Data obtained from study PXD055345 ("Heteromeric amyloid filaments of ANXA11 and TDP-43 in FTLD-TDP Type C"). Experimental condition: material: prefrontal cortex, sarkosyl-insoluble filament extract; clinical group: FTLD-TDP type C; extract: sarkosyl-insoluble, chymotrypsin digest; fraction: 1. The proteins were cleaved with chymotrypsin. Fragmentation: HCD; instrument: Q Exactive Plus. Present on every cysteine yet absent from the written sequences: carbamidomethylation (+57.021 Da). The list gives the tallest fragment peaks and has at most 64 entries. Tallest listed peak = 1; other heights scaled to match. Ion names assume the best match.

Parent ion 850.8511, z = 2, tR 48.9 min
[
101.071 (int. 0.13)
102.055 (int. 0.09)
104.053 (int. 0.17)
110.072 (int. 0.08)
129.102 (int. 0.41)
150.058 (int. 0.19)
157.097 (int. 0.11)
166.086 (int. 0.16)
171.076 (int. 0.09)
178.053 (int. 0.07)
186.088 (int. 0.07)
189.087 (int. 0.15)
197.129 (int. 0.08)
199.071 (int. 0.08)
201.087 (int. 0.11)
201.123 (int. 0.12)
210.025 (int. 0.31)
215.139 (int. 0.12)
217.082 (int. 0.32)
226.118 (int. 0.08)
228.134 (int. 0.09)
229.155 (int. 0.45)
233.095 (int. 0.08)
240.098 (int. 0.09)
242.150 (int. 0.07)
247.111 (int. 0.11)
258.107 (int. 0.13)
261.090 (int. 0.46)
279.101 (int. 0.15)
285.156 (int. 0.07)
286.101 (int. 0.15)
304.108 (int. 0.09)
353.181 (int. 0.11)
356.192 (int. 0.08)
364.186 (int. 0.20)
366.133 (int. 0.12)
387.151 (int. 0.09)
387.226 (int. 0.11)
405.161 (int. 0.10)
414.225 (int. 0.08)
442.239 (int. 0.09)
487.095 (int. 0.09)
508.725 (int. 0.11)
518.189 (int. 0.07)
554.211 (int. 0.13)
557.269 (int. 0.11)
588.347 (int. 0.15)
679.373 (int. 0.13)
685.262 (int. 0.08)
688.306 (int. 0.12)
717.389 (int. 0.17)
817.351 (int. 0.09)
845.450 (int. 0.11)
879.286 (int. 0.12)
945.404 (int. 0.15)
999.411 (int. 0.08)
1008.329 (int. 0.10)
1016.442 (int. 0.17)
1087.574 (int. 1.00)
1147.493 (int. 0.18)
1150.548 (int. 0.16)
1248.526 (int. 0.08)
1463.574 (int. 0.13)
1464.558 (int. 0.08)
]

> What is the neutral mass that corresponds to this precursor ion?
From (m/z − 1.00728) × 2 we get 1699.688 Da.

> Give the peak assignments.
y(1)	150.058
y(2)	279.101
y(3)	366.133
y(5)	554.211
y(6)	685.262
b(2)	186.088
b(4)	442.239
b(5)	557.269
b(6)	688.306
b(7)	817.351
b(8)	945.404
b(9)	1016.442
b(9)++	508.725
b(10)	1147.493
b(11)	1248.526
y(2)-H2O	261.090
b(9)-NH3	999.411
int(TSSE)	405.161
Imm-Q	101.071
Imm-E	102.055
Imm-M	104.053

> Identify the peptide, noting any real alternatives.
#1 ANKQDMEQAMTSSEM (99%)

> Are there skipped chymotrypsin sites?
The peptide contains none.